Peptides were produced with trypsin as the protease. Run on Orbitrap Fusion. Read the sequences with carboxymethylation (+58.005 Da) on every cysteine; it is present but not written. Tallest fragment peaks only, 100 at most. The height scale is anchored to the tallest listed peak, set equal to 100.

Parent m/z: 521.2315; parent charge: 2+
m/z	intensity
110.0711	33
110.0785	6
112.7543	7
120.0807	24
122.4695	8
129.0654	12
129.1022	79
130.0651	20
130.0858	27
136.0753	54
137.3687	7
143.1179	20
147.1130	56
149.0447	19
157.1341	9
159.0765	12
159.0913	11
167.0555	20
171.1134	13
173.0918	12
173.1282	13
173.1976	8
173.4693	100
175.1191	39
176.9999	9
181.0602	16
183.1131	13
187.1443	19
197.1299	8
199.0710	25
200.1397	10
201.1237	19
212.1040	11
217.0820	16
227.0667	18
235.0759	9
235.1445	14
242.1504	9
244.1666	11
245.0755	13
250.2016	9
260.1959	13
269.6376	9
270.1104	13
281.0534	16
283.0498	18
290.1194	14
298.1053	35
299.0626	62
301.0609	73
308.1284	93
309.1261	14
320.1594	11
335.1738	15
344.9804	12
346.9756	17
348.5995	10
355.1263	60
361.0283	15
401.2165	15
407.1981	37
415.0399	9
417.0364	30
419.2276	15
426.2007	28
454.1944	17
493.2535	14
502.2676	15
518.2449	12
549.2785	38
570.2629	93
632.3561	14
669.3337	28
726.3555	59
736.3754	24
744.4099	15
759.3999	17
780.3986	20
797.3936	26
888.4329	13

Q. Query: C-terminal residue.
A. That is lysine (K).

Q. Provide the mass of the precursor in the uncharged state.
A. 1040.448 Da. Working: subtract the proton mass 1.00728 from the m/z, then multiply by 2.

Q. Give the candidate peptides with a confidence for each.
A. EDAGVYVCK
Estimated confidence: confident, 99%

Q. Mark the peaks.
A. 147.1130 (y(1)+), 308.1284 (y(2)+), 407.1981 (y(3)+), 570.2629 (y(4)+), 669.3337 (y(5)+), 335.1738 (y(5)++), 726.3555 (y(6)+), 797.3936 (y(7)+), 245.0755 (b(2)+), 129.1022 (y(1)-H2O+), 130.0858 (y(1)-NH3+), 290.1194 (y(2)-H2O+), 227.0667 (b(2)-H2O+), 298.1053 (b(3)-H2O+), 355.1263 (b(4)-H2O+), 454.1944 (b(5)-H2O+), 217.0820 (a(2)+), 136.0753 (immonium Y)